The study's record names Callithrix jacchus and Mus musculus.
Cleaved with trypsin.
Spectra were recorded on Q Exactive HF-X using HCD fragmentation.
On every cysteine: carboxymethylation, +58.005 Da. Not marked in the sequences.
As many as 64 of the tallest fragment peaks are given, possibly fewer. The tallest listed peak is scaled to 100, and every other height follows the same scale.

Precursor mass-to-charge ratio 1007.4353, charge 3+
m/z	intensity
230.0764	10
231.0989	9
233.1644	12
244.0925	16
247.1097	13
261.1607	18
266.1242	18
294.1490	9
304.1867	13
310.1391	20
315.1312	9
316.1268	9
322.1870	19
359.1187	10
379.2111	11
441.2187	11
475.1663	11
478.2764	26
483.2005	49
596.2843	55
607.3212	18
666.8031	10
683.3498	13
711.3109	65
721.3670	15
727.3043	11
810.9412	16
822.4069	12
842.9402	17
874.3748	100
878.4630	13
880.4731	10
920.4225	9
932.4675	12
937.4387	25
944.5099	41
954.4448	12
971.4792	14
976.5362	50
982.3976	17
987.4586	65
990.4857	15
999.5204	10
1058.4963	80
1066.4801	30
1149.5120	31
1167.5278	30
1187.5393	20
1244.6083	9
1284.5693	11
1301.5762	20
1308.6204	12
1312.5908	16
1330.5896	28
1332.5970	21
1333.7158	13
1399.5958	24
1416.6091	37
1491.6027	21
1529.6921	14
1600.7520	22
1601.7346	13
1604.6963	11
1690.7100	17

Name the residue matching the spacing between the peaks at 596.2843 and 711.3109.
Gap 115.0266: aspartate (D), residue mass 115.0269.

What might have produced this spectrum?
HQLVENTDETYCIDNEALYDICFR [99%]

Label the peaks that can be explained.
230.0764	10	int. DN
231.0989	9	int. ET
233.1644	12	n/a
244.0925	16	int. EN
247.1097	13	n/a
261.1607	18	n/a
266.1242	18	b2
294.1490	9	n/a
304.1867	13	n/a
310.1391	20	n/a
315.1312	9	int. NEA
316.1268	9	n/a
322.1870	19	y2
359.1187	10	int. DNE
379.2111	11	b3
441.2187	11	n/a
475.1663	11	n/a
478.2764	26	b4
483.2005	49	y3
596.2843	55	y4
607.3212	18	b5
666.8031	10	n/a
683.3498	13	n/a
711.3109	65	y5
721.3670	15	b6
727.3043	11	n/a
810.9412	16	n/a
822.4069	12	b7
842.9402	17	n/a
874.3748	100	y6
878.4630	13	n/a
880.4731	10	n/a
920.4225	9	n/a
932.4675	12	n/a
937.4387	25	b8
944.5099	41	n/a
954.4448	12	n/a
971.4792	14	n/a
976.5362	50	n/a
982.3976	17	n/a
987.4586	65	y7
990.4857	15	n/a
999.5204	10	n/a
1058.4963	80	y8
1066.4801	30	b9
1149.5120	31	b10-H2O
1167.5278	30	b10
1187.5393	20	y9
1244.6083	9	n/a
1284.5693	11	n/a
1301.5762	20	y10
1308.6204	12	n/a
1312.5908	16	b11-H2O
1330.5896	28	b11
1332.5970	21	n/a
1333.7158	13	n/a
1399.5958	24	n/a
1416.6091	37	y11
1491.6027	21	b12
1529.6921	14	y12
1600.7520	22	n/a
1601.7346	13	n/a
1604.6963	11	b13
1690.7100	17	y13